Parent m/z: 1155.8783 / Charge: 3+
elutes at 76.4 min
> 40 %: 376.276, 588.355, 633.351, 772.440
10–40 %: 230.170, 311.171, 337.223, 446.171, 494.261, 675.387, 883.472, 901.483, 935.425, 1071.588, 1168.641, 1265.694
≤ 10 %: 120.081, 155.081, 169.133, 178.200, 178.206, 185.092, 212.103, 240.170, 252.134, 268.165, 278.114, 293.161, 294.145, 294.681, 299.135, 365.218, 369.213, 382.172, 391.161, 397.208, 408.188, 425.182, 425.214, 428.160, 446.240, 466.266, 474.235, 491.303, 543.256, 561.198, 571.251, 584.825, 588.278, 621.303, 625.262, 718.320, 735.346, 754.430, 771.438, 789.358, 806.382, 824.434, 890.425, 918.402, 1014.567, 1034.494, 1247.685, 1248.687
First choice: NPVNYFAEVEQM(+15.99)AFDPSNMPPGIEPSPDK(+229.16)
Probability: 65%
Could also be: NPVNYFAEVEQMAFDPSNM(+15.99)PPGIEPSPDK(+229.16) (confidence 30%)
Localization is not certain.
Protein: Catalase (Cat, P24270)
Protein positions: 321-349
Measured neutral mass: 3464.613 Da
Peak assignments for the first candidate:
376.276  y1
491.303  y2
588.355  y3
294.681  y3^2+
675.387  y4
772.440  y5
901.483  y6
1014.567  y7
1071.588  y8
1168.641  y9
584.825  y9^2+
1265.694  y10
633.351  y10^2+
212.103  b2
311.171  b3
425.214  b4
588.278  b5
735.346  b6
806.382  b7
935.425  b8
1034.494  b9
754.430  y5-H2O
883.472  y6-H2O
1247.685  y10-H2O
293.161  b3-H2O
294.145  b3-NH3
408.188  b4-NH3
571.251  b5-NH3
718.320  b6-NH3
789.358  b7-NH3
918.402  b8-NH3
155.081  internal-PG
185.092  internal-PS
252.134  internal-PPG
268.165  internal-PGI
278.114  internal-NY
299.135  internal-PSN
365.218  internal-PPGI
397.208  internal-PGIE
425.182  internal-NYF
474.235  internal-PVNY
494.261  internal-PPGIE
621.303  internal-PVNYF
120.081  immonium F
230.170  tag ion
1248.687  y10-H2O 13C

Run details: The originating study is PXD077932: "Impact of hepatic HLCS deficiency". The sample originates from Mus musculus. Experimental condition: run type: fraction series; material: liver; genotype: Hlcs floxed; time: 24 h fasted; tmt mix: eGFP-injected control and iCre-injected Hlcs liver knockout; fraction: 15. Enzyme used for proteolysis: trypsin. MS/MS on Orbitrap Fusion Lumos, fragmentation by HCD.